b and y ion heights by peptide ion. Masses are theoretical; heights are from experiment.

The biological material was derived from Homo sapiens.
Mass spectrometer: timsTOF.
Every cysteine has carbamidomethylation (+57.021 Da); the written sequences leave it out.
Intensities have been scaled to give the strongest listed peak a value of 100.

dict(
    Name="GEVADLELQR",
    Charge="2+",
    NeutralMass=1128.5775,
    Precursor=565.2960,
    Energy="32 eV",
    ions={286.140: (50, "b3"), 416.262: (100, "y3"), 545.304: (72, "y4"), 658.388: (32, "y5"), 714.330: (60, "b7"), 773.415: (67, "y6"), 827.415: (72, "b8"), 844.452: (96, "y7"), 943.521: (23, "y8")}
)

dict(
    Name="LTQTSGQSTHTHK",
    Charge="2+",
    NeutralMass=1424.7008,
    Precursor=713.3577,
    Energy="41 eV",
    ions={343.198: (100, "b3"), 385.219: (62, "y3"), 444.245: (45, "b4"), 623.326: (35, "y5"), 710.358: (48, "y6"), 838.417: (49, "y7"), 895.438: (63, "y8"), 982.470: (43, "y9"), 1041.496: (30, "b10"), 1083.518: (44, "y10"), 1211.576: (45, "y11")}
)

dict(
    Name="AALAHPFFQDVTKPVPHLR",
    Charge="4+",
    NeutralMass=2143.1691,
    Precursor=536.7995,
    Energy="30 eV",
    ions={288.203: (3, "y2"), 327.203: (21, "b4"), 359.722: (29, "y6++"), 423.769: (29, "y7++"), 425.262: (28, "y3"), 464.262: (26, "b5"), 474.293: (22, "y8++"), 522.315: (41, "y4"), 549.772: (27, "b10++"), 561.314: (12, "b6"), 599.306: (14, "b11++"), 621.383: (32, "y5"), 645.370: (33, "y11++"), 708.383: (21, "b7"), 718.436: (100, "y6"), 718.904: (16, "y12++"), 762.404: (7, "b14++"), 792.438: (36, "y13++"), 840.965: (35, "y14++"), 846.531: (21, "y7"), 855.451: (13, "b8"), 909.494: (17, "y15++"), 947.578: (29, "y8"), 983.510: (18, "b9"), 1046.647: (17, "y9"), 1098.537: (19, "b10"), 1161.674: (12, "y10")}
)

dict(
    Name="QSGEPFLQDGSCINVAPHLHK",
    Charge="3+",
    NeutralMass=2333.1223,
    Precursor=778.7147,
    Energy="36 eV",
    ions={273.119: (66, "b3"), 351.706: (100, "y6++"), 402.162: (49, "b4"), 594.819: (63, "y10++"), 631.367: (67, "y5"), 646.283: (46, "b6"), 702.405: (36, "y6"), 724.359: (22, "y13++"), 759.367: (45, "b7"), 788.388: (37, "y14++"), 801.473: (34, "y7"), 844.930: (29, "y15++"), 887.426: (34, "b8"), 915.516: (40, "y8"), 918.465: (53, "y16++"), 966.991: (49, "y17++"), 1028.600: (37, "y9"), 1059.474: (62, "b10"), 1060.023: (27, "y19++"), 1103.539: (42, "y20++"), 1146.506: (30, "b11"), 1306.537: (36, "b12")}
)

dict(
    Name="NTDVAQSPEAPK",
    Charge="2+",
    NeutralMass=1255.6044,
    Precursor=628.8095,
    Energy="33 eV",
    ions={315.203: (73, "y3"), 331.125: (72, "b3"), 430.193: (76, "b4"), 541.298: (26, "y5"), 628.330: (79, "y6"), 629.289: (97, "b6"), 716.321: (62, "b7"), 756.389: (49, "y7"), 827.426: (54, "y8"), 926.494: (69, "y9"), 1041.521: (100, "y10")}
)

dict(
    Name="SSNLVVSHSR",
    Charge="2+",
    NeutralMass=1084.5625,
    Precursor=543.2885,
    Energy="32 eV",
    ions={289.114: (40, "b3"), 399.210: (53, "y3"), 402.198: (25, "b4"), 486.242: (100, "y4"), 501.267: (49, "b5"), 585.310: (57, "y5"), 684.379: (59, "y6"), 797.463: (10, "y7"), 911.506: (10, "y8")}
)

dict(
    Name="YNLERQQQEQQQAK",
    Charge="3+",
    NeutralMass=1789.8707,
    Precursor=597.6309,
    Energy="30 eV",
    ions={391.198: (62, "b3"), 595.283: (44, "b9++"), 636.326: (77, "y10++"), 700.847: (98, "y11++"), 757.390: (31, "y12++"), 814.411: (55, "y13++"), 932.458: (78, "b7"), 1115.544: (100, "y9"), 1271.645: (48, "y10")}
)